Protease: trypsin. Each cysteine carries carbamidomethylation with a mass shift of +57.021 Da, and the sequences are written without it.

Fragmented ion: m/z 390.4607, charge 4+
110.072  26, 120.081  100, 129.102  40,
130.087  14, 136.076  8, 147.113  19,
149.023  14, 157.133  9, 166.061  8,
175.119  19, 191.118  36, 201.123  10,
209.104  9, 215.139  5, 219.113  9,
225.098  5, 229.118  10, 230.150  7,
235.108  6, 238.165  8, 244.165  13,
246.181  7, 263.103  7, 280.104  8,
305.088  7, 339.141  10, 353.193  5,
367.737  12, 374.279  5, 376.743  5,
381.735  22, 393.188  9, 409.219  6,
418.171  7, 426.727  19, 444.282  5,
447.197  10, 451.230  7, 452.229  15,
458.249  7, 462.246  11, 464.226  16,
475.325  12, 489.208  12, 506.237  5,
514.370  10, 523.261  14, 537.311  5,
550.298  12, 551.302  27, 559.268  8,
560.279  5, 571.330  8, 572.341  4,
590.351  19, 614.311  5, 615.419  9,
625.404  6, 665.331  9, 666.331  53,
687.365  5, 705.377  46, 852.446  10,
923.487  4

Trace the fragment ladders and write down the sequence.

In neutral form, the 4+ precursor at m/z 390.4607 has a mass of 1557.814 Da.

Here is the y series, read from the C-terminus and starting from water plus a proton (19.018):
y1 147.113: +128.095 = K
y2 246.181: +99.068 = V
y3 374.279: +128.098 = K
y4 475.325: +101.046 = T
y5 590.351: +115.026 = D
y6 705.377: +115.026 = D
y7 852.446: +147.069 = F
y8 923.487: +71.041 = A
Last y ion to MH+: 635.33 = an open gap

The b ladder begins at 1.007 (a proton) and is read from the N-terminus:
b? 339.141: +338.134 = an open gap
b? 452.229: +113.088 = L/I
b? 523.261: +71.032 = A

Joining the ladders at b 523.261 and y 923.487: 113.08 = L/I

That gives <gap 338.134>LALAFDDTKVK; these steps do not settle the rest. Read L as L or I.

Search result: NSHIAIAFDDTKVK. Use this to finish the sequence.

338.134: NSH, 338.134 by calculation
The whole peptide comes to 1557.815 Da, against 1557.814 measured.

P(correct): 99%
Explained peaks:
- H immonium, 110.072
- F immonium, 120.081
- y(1)-H2O, 129.102
- y(1)-NH3, 130.087
- y(1), 147.113
- int. AF-CO, 191.118
- int. AF, 219.113
- int. SH, 225.098
- int. TK, 230.150
- int. FD-CO, 235.108
- y(4)²⁺, 238.165
- y(2), 246.181
- int. FD, 263.103
- b(3), 339.141
- y(6)²⁺, 353.193
- y(3), 374.279
- int. SHIA, 409.219
- y(7)²⁺, 426.727
- b(4), 452.229
- y(8)²⁺, 462.246
- y(4), 475.325
- b(5)-NH3, 506.237
- b(5), 523.261
- y(5)-H2O, 572.341
- y(5), 590.351
- y(6)-H2O, 687.365
- y(6), 705.377
- y(7), 852.446
- y(8), 923.487